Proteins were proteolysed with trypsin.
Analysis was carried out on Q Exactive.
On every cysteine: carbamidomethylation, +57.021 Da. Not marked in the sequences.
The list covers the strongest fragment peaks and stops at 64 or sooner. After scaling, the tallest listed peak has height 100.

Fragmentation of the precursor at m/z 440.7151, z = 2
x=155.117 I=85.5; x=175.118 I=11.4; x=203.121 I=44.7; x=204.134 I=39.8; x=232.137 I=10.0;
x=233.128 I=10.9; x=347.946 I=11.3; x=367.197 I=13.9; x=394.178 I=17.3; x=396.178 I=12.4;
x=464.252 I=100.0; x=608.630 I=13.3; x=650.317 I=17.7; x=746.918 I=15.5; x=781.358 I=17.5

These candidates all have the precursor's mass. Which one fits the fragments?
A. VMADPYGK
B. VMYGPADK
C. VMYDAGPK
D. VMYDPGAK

A

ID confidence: 99%
What each peak is: 203.121 = a2, 204.134 = y2, 367.197 = y3, 464.252 = y4, 650.317 = y6, 781.358 = y7